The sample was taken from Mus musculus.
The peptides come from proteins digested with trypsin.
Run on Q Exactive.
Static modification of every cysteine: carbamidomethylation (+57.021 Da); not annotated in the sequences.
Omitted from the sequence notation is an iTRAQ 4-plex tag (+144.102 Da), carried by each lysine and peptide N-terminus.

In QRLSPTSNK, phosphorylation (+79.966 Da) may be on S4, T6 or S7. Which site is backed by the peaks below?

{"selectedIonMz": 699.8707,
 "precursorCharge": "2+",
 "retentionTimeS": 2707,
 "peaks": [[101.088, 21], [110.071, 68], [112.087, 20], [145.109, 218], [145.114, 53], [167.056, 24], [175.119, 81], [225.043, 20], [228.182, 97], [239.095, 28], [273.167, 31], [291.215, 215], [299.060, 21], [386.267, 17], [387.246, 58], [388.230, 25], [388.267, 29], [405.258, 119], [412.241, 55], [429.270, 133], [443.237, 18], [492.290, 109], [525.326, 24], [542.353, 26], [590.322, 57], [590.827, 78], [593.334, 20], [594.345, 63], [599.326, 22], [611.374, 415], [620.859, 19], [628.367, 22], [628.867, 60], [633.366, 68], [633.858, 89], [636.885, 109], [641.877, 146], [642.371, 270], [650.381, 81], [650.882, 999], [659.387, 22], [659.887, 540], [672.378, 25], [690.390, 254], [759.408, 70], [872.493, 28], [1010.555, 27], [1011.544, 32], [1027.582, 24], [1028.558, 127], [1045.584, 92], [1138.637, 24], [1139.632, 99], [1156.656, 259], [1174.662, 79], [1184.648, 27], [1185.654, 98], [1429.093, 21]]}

y4 at 593.334 and y5 at 690.390 can be matched with the modification on S4, but not with it on T6. S4 fits y3 at 492.290, y4 at 593.334 and y5 at 690.390; the alternative, S7, fails to. The answer is S4, corresponding to QRLS[Phospho]PTSNK.

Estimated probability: 99%
Fragment annotation:
y1: 291.22
y2: 405.26
y3: 492.29
y4: 593.33
y5: 690.39
b1: 273.17
b2: 429.27
b3: 542.35
y2-H2O: 387.25
y2-NH3: 388.23
y5-H2O: 672.38
y6-H3PO4: 759.41
y7-H3PO4: 872.49
b2-NH3: 412.24
b3-NH3: 525.33
b4-H3PO4: 611.37
b8-H3PO4: 1010.56
p-H3PO4++: 650.88
R-NH3 immonium: 112.09
cleaved tag: 145.11